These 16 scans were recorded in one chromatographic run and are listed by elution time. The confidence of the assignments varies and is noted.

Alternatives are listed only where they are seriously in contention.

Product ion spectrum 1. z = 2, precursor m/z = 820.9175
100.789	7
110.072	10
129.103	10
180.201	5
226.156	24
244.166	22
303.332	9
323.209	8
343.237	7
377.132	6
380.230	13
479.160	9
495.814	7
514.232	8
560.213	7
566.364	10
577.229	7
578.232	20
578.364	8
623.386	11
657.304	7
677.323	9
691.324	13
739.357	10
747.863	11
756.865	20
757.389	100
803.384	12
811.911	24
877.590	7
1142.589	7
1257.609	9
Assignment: KPSADSTEATQQHLK
Estimated probability: 90%
Interpreted peaks: imm H = 110.072 | y1-H2O+ = 129.103 | b2+ = 226.156 | y3-NH3+ = 380.230 | b13++ = 691.324 | b14-NH3++ = 739.357 | b14++ = 747.863 | y14++ = 756.865 | precursor-H2O++ = 811.911 | y10+ = 1142.589 | y11+ = 1257.609

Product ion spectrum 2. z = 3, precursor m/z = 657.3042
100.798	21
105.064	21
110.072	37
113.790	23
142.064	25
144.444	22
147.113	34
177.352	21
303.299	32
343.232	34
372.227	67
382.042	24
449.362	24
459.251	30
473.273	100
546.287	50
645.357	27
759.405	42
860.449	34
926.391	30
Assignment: NNHSNTAADNATNVSSPQK
Estimated probability: 90%
Interpreted peaks: imm H = 110.072 | y1+ = 147.113 | y3+ = 372.227 | y4+ = 459.251 | y5+ = 546.287 | y6+ = 645.357 | y7+ = 759.405 | y8+ = 860.449

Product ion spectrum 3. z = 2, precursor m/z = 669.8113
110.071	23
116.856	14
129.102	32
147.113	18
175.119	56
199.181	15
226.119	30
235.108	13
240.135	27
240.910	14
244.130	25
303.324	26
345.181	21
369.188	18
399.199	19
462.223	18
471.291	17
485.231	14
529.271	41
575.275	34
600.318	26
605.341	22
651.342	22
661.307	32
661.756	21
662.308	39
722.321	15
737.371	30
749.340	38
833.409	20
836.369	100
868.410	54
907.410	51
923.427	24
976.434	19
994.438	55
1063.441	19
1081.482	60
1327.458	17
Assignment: GSLSSASSSPSTDR
Estimated probability: 99%
Interpreted peaks: y1+ = 175.119 | b3-H2O+ = 240.135 | b4+ = 345.181 | b6-H2O+ = 485.231 | y5+ = 575.275 | y6+ = 662.308 | y7+ = 749.340 | y8+ = 836.369 | y9+ = 907.410 | y10-H2O+ = 976.434 | y10+ = 994.438 | y11+ = 1081.482

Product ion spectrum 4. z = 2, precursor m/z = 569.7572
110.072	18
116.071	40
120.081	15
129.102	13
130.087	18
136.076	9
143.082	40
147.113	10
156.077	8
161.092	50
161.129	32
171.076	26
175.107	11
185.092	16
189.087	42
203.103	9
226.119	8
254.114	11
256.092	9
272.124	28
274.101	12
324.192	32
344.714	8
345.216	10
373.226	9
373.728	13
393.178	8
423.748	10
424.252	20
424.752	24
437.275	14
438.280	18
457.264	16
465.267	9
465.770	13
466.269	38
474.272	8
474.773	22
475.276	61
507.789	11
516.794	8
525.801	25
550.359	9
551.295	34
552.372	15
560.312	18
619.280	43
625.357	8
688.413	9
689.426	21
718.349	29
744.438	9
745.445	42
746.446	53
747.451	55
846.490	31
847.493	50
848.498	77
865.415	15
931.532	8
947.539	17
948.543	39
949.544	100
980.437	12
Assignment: ASDFVSENNR
Estimated probability: 90%
Interpreted peaks: imm F = 120.081 | b3-H2O+ = 256.092 | b3+ = 274.101 | y5+ = 619.280 | y6+ = 718.349 | y7+ = 865.415 | y8+ = 980.437

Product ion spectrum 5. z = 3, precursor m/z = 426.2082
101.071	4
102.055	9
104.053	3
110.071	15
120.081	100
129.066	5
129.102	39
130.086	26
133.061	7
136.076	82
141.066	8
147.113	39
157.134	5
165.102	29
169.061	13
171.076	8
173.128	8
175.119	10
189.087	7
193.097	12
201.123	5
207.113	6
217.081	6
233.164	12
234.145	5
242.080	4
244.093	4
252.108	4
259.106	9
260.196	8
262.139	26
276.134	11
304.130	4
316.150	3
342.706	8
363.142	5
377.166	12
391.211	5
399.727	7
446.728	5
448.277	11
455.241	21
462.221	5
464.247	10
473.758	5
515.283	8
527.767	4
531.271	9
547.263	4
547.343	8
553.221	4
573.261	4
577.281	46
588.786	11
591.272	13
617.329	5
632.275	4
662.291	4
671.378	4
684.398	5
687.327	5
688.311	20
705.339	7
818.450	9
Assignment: EGYENHVSTLK
Estimated probability: 99%
Interpreted peaks: a1+ = 102.055 | imm H = 110.071 | y1-H2O+ = 129.102 | y1-NH3+ = 130.086 | imm Y = 136.076 | y1+ = 147.113 | b2-H2O+ = 169.061 | y2+ = 260.196 | y6++ = 342.706 | y7-NH3++ = 391.211 | y7++ = 399.727 | y4+ = 448.277 | y8-H2O++ = 455.241 | y8++ = 464.247 | y5+ = 547.343 | y6+ = 684.398

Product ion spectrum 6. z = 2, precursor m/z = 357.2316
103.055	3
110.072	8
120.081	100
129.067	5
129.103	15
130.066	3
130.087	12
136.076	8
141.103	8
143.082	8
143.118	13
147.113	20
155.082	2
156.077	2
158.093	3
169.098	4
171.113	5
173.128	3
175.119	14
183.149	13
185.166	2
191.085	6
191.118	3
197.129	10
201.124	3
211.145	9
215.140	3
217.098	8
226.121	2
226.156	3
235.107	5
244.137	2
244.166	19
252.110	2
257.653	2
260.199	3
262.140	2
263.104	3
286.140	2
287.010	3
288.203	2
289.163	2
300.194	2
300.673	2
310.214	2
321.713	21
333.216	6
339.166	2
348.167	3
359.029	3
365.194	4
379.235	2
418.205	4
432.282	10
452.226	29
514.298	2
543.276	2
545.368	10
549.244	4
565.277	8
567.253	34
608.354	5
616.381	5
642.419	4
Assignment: APIVSVK
Estimated probability: 95%
Interpreted peaks: y1-H2O+ = 129.103 | y1-NH3+ = 130.087 | a2+ = 141.103 | y1+ = 147.113 | b2+ = 169.098 | y6++ = 321.713 | y3+ = 333.216 | y4+ = 432.282 | y5+ = 545.368 | y6+ = 642.419

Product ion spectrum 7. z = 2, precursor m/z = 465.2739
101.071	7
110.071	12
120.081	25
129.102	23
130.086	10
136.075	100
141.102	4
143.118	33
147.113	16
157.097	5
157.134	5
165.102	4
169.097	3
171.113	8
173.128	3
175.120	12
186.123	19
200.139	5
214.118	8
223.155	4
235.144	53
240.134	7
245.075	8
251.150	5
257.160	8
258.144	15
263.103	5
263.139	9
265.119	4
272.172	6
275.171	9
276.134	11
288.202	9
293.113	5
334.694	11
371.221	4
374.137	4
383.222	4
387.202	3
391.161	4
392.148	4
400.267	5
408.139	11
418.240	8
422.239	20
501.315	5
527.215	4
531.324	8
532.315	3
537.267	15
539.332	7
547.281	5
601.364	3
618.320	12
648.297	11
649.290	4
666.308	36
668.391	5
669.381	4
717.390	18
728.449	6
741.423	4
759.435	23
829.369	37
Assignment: AVGTNVQLK
Estimated probability: 70%
Runners-up: AVGTNVLQK (prob. 20%)
Interpreted peaks, taking the likeliest candidate: imm Q = 101.071 | y1-H2O+ = 129.102 | y1-NH3+ = 130.086 | a2+ = 143.118 | y1+ = 147.113 | b2+ = 171.113 | a3+ = 200.139 | y7-H2O++ = 371.221 | y5+ = 601.364 | y7-H2O+ = 741.423 | y7+ = 759.435

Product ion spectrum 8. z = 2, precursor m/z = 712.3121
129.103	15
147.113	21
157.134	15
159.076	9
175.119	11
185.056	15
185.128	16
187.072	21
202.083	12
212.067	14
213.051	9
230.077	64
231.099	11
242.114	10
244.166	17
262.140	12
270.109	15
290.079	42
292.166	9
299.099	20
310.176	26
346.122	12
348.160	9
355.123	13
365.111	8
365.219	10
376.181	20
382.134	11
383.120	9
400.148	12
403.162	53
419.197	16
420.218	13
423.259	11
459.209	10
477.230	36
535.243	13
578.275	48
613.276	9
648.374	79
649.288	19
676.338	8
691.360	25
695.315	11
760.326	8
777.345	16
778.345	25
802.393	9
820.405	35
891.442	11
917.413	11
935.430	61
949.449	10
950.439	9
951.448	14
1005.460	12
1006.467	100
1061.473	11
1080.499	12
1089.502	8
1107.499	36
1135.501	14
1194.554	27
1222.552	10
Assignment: DNSTADELTTNDK
Estimated probability: 99%
Interpreted peaks: y1-H2O+ = 129.103 | y1+ = 147.113 | int AD-CO = 159.076 | int AD = 187.072 | a2+ = 202.083 | b2-H2O+ = 212.067 | b2-NH3+ = 213.051 | b2+ = 230.077 | y2+ = 262.140 | b3-H2O+ = 299.099 | y3+ = 376.181 | b4-H2O+ = 400.148 | y8-H2O++ = 459.209 | y4+ = 477.230 | y5+ = 578.275 | y6+ = 691.360 | y7-H2O+ = 802.393 | y7+ = 820.405 | y8-H2O+ = 917.413 | y8+ = 935.430 | y9+ = 1006.467 | y10-H2O+ = 1089.502 | y11+ = 1194.554

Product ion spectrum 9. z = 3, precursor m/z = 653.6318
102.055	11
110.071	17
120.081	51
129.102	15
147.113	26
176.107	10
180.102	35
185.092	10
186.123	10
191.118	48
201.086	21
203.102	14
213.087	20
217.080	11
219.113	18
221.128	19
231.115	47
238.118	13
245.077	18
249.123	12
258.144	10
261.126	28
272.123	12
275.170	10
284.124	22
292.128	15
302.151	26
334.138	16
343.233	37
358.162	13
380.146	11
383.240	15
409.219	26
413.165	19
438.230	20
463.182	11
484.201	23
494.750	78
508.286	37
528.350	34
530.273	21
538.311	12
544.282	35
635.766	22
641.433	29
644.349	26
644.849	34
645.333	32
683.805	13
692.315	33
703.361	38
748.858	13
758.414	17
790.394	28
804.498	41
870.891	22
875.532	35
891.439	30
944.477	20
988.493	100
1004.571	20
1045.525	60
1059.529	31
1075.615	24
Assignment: AFDEIIGNSHTDSSSNHK
Estimated probability: 90%
Interpreted peaks: imm E = 102.055 | imm H = 110.071 | imm F = 120.081 | y1-H2O+ = 129.102 | y1+ = 147.113 | a2+ = 191.118 | b2+ = 219.113 | b3+ = 334.138 | b4+ = 463.182 | y13-NH3++ = 683.805 | y13++ = 692.315 | y14++ = 748.858 | y16++ = 870.891
Another precursor seems to contribute: IM[+15.9949]TGELTPQSGR, charge 2, m/z 653.33; its peaks: b2+ = 261.126 | y5+ = 544.282 | y6+ = 645.333 | y7+ = 758.414 | y9+ = 944.477 | y10+ = 1045.525

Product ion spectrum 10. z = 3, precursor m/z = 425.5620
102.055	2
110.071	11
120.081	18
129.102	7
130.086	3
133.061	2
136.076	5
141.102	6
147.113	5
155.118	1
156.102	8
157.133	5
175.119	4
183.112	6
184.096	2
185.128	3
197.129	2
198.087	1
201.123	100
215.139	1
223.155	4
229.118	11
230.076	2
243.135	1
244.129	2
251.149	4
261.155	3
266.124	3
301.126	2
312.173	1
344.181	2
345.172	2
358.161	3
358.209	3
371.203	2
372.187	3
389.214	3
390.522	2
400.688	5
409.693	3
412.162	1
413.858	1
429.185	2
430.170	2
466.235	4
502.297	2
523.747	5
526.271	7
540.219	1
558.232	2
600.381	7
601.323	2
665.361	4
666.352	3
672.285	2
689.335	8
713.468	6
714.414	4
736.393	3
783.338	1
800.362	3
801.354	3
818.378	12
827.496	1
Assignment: FNDAILDKPNK
Estimated probability: 90%
Interpreted peaks: imm F = 120.081 | y1-H2O+ = 129.102 | y1-NH3+ = 130.086 | y1+ = 147.113 | y2-NH3+ = 244.129 | y2+ = 261.155 | y3+ = 358.209 | b4-H2O+ = 430.170 | y5+ = 601.323 | y6+ = 714.414 | y7+ = 827.496

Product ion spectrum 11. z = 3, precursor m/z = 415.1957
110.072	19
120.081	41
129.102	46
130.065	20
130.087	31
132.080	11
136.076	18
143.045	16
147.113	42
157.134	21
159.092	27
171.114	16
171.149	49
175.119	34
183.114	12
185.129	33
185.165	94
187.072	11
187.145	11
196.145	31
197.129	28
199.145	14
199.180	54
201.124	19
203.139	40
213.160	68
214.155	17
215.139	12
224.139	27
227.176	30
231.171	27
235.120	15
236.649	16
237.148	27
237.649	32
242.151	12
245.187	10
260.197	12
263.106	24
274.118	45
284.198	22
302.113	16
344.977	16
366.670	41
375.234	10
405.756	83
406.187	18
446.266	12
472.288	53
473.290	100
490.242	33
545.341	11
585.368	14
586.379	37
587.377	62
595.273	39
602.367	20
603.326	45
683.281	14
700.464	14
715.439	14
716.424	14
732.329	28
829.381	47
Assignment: IDWPHGEFDK
Estimated probability: 90%
Interpreted peaks: imm H = 110.072 | imm F = 120.081 | y1-H2O+ = 129.102 | y1-NH3+ = 130.087 | y1+ = 147.113 | imm W = 159.092 | a2+ = 201.124 | y6++ = 366.670 | y7-H2O++ = 406.187 | y5+ = 595.273 | y6+ = 732.329 | y7+ = 829.381

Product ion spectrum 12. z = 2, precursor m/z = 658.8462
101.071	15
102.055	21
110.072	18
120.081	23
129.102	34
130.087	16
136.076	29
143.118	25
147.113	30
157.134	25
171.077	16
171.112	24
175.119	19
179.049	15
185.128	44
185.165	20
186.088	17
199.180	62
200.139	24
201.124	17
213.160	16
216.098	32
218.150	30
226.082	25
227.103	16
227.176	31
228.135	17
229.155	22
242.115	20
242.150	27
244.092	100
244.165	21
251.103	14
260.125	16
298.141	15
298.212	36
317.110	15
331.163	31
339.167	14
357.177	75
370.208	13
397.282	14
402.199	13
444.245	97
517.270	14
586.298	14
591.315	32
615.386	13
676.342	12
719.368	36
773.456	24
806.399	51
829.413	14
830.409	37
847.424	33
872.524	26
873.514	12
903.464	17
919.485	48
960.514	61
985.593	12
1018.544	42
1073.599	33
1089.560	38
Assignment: NELLQQFPEAK
Estimated probability: 99%
Interpreted peaks: imm Q = 101.071 | imm E = 102.055 | imm F = 120.081 | y1-H2O+ = 129.102 | y1-NH3+ = 130.087 | y1+ = 147.113 | y2-H2O+ = 200.139 | y2-NH3+ = 201.124 | a2+ = 216.098 | y2+ = 218.150 | b2-H2O+ = 226.082 | b2+ = 244.092 | int PEA = 298.141 | b3-H2O+ = 339.167 | b3+ = 357.177 | int LQQ = 370.208 | y4+ = 444.245 | y5+ = 591.315 | y6+ = 719.368 | y7-H2O+ = 829.413 | y7-NH3+ = 830.409 | y7+ = 847.424 | y8+ = 960.514 | y9+ = 1073.599

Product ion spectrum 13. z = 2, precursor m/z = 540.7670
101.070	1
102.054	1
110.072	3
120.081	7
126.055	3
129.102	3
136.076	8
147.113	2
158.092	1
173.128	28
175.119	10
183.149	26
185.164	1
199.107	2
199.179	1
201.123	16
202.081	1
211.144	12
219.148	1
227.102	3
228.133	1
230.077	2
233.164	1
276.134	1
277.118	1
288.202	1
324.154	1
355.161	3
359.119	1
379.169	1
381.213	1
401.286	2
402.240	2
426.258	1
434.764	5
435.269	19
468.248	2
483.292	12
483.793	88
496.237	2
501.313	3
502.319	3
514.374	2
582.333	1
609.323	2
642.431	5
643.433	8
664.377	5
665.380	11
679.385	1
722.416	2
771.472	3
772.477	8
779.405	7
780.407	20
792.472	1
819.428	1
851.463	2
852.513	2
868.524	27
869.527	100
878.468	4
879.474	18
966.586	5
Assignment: NDELLDSFK
Estimated probability: 90%
Interpreted peaks: imm E = 102.054 | imm F = 120.081 | y1-H2O+ = 129.102 | y1+ = 147.113 | a2+ = 202.081 | b2+ = 230.077 | b3+ = 359.119 | y3+ = 381.213 | y4+ = 496.237 | y5+ = 609.323 | y6+ = 722.416
Another precursor seems to contribute: LPPEQILLR, charge 2, m/z 539.83; its peaks: y1+ = 175.119 | b2+ = 211.144 | y2+ = 288.202 | y3+ = 401.286 | y4+ = 514.374 | y5+ = 642.431 | y6+ = 771.472 | y7+ = 868.524

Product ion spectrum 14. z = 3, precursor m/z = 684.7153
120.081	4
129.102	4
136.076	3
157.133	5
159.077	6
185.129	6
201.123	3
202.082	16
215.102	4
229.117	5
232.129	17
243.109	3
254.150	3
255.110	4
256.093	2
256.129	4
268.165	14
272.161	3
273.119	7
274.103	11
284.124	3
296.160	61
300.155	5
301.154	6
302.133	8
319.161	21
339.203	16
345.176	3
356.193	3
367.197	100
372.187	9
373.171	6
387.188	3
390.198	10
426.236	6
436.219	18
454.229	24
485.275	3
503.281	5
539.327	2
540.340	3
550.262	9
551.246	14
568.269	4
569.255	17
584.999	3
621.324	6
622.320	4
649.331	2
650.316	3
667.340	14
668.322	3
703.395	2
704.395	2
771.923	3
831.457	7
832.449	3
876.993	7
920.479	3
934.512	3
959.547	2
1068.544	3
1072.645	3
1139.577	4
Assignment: LADPLNNEIIKPSVNVSTK
Estimated probability: 90%
Interpreted peaks: y1-H2O+ = 129.102 | a2+ = 157.133 | b2+ = 185.129 | a3+ = 272.161 | b3+ = 300.155 | y16+++ = 584.999 | b13++ = 703.395 | y14++ = 771.923 | y8+ = 831.457 | y16++ = 876.993 | y17++ = 934.512 | y9+ = 959.547 | y10+ = 1072.645

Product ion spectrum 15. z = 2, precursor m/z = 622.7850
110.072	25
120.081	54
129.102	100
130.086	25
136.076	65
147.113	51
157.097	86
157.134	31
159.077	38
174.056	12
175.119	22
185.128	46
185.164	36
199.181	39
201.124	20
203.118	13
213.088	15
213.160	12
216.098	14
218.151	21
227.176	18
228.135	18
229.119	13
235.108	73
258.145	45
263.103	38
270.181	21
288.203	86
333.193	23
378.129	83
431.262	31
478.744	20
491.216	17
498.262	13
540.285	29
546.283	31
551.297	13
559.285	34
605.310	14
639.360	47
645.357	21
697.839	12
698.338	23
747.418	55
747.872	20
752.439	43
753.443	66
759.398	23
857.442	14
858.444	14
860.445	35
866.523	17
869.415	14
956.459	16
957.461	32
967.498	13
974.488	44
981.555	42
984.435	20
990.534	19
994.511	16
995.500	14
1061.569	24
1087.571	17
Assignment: YPDYFPEWK
Estimated probability: 90%
Interpreted peaks: imm F = 120.081 | y1-H2O+ = 129.102 | y1-NH3+ = 130.086 | imm Y = 136.076 | y1+ = 147.113 | y2+ = 333.193 | y4+ = 559.285 | y6+ = 869.415 | y7+ = 984.435

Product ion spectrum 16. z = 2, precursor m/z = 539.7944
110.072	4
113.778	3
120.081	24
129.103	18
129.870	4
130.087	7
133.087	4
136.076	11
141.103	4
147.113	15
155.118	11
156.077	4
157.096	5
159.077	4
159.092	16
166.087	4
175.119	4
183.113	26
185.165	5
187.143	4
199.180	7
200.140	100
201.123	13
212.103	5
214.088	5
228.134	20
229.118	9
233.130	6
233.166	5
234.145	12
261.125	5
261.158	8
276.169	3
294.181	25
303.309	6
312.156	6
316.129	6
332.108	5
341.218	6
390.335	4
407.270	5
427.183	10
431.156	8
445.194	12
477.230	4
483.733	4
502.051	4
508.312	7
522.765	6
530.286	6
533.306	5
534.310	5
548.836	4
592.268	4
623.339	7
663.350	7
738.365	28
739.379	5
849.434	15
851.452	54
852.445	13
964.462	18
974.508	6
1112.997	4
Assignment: NLLDDTLFK
Estimated probability: 99%
Interpreted peaks: imm F = 120.081 | y1-H2O+ = 129.103 | y1-NH3+ = 130.087 | y1+ = 147.113 | a2+ = 200.140 | int LD-CO = 201.123 | b2+ = 228.134 | int LD = 229.118 | int LF-CO = 233.166 | int LF = 261.158 | y2-H2O+ = 276.169 | y2+ = 294.181 | int DDT = 332.108 | b3+ = 341.218 | int LDDT = 445.194 | int DTLF = 477.230 | y4+ = 508.312 | y5+ = 623.339 | y6+ = 738.365 | y7+ = 851.452

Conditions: Digested with trypsin. Ion dissociation was performed by HCD.